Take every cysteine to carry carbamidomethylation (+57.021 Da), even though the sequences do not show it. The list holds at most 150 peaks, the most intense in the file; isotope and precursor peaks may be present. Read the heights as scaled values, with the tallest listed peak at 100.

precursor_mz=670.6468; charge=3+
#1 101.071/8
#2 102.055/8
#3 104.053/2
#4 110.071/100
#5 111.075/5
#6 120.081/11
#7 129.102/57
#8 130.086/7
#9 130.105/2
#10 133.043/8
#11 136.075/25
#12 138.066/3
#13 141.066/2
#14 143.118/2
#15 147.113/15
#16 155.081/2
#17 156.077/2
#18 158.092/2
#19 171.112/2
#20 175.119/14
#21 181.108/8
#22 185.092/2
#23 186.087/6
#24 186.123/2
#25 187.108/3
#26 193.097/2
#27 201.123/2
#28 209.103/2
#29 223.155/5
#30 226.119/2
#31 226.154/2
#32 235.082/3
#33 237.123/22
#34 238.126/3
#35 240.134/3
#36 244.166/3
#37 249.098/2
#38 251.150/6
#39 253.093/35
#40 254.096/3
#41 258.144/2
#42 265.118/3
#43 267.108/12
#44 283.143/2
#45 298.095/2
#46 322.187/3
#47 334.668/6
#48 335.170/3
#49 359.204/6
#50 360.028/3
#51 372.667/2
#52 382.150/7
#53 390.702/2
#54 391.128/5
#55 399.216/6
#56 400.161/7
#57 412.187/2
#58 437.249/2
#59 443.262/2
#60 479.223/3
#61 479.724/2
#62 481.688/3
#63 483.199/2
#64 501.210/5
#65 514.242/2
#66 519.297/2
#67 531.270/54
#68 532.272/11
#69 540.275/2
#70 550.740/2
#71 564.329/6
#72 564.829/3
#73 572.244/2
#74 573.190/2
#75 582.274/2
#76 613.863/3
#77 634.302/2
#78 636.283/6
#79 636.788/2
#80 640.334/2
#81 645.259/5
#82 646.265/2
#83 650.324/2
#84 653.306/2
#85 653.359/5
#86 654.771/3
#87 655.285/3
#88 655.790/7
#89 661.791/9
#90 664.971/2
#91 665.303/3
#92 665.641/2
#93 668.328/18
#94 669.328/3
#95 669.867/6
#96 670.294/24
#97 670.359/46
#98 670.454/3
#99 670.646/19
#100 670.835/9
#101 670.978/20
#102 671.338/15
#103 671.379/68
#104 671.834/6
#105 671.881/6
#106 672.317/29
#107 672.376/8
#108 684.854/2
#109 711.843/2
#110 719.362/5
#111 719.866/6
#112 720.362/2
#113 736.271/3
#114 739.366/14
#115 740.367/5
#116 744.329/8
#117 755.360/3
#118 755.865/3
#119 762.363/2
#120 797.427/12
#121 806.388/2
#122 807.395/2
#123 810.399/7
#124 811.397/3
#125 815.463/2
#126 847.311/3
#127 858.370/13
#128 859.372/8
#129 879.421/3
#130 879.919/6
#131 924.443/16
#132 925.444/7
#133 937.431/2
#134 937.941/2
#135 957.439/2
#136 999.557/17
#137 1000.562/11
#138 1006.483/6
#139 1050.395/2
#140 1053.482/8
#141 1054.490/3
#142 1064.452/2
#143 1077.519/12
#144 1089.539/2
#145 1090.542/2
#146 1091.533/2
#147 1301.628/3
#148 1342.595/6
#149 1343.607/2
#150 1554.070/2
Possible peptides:
  HDFTSGVNVENAAHPCVR	0.99
Theoretical neutral mass: 2008.9174 Da; Precursor error: +0.6 ppm; Protein: Pikachurin (EGFLAM, Q63HQ2); Species: Homo sapiens; Measured neutral mass: 2008.919 Da
Fragment assignments: 102.055 immonium E, 110.071 immonium H, 111.075 immonium H M+1, 120.081 immonium F, 133.043 immonium C(cam), 158.092 y1-NH3, 175.119 y1, 181.108 internal AH-CO, 186.087 internal NA, 209.103 internal AH, 235.082 b2-H2O, 253.093 b2, 254.096 b2 M+1, 334.668 y5++, 335.170 y5++ M+1, 372.667 b7++, 382.150 b3-H2O, 400.161 b3, 479.223 b9++, 479.724 b9++ M+1, 483.199 b4-H2O, 501.210 b4, 514.242 y4-NH3, 531.270 y4, 532.272 y4 M+1, 636.283 b12++, 636.788 b12++ M+1, 645.259 b6, 646.265 b6 M+1, 664.971 p-NH3+++, 665.303 p-NH3+++ M+1, 665.641 p-NH3+++ M+2, 668.328 y5, 669.328 y5 M+1, 670.646 p+++, 670.978 p+++ M+1, 711.843 y13++, 739.366 y6, 740.367 y6 M+1, 744.329 b7, 755.360 y14++, 755.865 y14++ M+1, 810.399 y7, 811.397 y7 M+1, 858.370 b8, 859.372 b8 M+1, 879.421 y16++, 924.443 y8, 925.444 y8 M+1, 957.439 b9, 1053.482 y9, 1054.490 y9 M+1, 1342.595 b13, 1343.607 b13 M+1

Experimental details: Biological source: Homo sapiens. Conditions of this sample: method: strong cation exchange fractionation; extract: strong cation exchange peptide fraction; fraction: SCX fraction X. For digestion, trypsin was used. Tandem mass spectra were obtained by HCD.